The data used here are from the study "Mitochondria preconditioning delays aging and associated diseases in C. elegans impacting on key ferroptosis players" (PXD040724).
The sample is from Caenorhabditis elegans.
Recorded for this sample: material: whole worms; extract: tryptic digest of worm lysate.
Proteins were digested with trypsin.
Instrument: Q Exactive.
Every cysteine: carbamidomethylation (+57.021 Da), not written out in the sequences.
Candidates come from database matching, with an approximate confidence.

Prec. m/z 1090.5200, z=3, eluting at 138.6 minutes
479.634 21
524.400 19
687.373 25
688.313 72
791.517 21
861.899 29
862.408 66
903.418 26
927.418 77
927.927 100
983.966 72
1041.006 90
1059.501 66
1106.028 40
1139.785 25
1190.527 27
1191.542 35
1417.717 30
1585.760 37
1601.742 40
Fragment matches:
* 688.313 = y6
* 903.418 = y8
* 1059.501 = y10
* 1190.527 = y11
* 1585.760 = b14
* 861.899 = b15 2+
* 927.418 = b16 2+
* 983.966 = b17 2+
* 1106.028 = b19 2+
* 927.927 = b16 2+ isotope
Possible identities:
1) IACNIGRDEGWLAEHMLIMGVTNPEGEEK, 0.90
Monoisotopic mass: 3268.5315 Da | Share of listed intensity explained: 60% | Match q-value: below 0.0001 | Taxon: Caenorhabditis elegans | Neutral mass: 3268.538 Da | Residues whose order the peaks leave open: I1-E14, G20-V21, T22-N23, P24-K29